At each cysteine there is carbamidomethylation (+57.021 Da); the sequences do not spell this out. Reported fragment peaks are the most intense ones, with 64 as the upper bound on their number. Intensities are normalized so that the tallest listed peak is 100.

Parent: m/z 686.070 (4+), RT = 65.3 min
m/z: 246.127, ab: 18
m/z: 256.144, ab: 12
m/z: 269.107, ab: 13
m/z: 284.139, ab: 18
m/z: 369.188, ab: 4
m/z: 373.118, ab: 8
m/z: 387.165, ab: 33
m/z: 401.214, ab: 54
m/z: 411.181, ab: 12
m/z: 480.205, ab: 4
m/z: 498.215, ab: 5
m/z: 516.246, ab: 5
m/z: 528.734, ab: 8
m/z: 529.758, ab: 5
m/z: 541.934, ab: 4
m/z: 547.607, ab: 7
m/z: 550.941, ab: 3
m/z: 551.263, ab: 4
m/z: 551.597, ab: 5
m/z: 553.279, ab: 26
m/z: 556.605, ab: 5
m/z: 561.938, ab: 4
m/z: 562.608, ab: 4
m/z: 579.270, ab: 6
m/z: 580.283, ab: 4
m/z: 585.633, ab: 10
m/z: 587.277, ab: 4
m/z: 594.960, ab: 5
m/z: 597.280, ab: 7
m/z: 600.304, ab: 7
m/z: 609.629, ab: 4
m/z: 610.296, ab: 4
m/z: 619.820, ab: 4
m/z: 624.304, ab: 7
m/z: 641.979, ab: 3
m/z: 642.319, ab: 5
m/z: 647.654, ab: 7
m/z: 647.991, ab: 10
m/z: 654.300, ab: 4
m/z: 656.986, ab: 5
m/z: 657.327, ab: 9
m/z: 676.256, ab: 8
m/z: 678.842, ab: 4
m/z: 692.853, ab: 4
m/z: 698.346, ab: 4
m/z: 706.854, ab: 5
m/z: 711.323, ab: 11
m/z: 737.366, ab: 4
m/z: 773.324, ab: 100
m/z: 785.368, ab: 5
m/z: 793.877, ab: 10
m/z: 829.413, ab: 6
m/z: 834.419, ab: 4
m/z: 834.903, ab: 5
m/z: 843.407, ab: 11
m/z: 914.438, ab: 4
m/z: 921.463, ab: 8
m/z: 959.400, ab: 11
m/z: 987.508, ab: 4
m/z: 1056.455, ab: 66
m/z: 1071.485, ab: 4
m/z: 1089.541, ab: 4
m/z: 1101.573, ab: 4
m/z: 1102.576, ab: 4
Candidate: CLHSVGGPLHDGKNNVPWPCDPER, 99%
Mods: only the fixed ones
Elemental formula: C117H177N37O36S2
Backbone bonds with an ion: 14 of 23
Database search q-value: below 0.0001
From protein: phosphoenolpyruvate carboxykinase (GTP) (NEMVEDRAFT_v1g166171, A7S417)
Position in protein: 189-212
Organism: Nematostella vectensis
Fragment ions:
* 246.127 = a2+
* 256.144 = int PW-CO
* 284.139 = int PW
* 373.118 = int PCD
* 387.165 = y6++
* 401.214 = y3+
* 411.181 = b3+
* 480.205 = y7++
* 498.215 = b4+
* 516.246 = y4+
* 528.734 = y8++
* 529.758 = b10++
* 562.608 = b16+++
* 579.270 = b5-H2O+
* 587.277 = b11++
* 594.960 = b17+++
* 597.280 = b5+
* 654.300 = b6+
* 656.986 = b18+++
* 657.327 = b18+++ isotope
* 711.323 = b7+
* 773.324 = y6+
* 785.368 = b15-NH3++
* 793.877 = b15++
* 834.903 = b16-NH3++
* 843.407 = b16++
* 921.463 = b9+
* 959.400 = y7+
* 1056.455 = y8+

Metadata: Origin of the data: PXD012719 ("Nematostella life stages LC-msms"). Sample species: Nematostella vectensis. Eggs dejellied with cysteine; lysis in 8 M urea/ammonium bicarbonate, DTT/iodoacetamide, trypsin digestion, C18 StageTip desalting; nanoUHPLC 180-min gradient on 50 cm PepMap C18, Q Exactive Plus, data-dependent top-15 HCD. Proteins were cut into peptides with trypsin. The peptide ions were fragmented by HCD.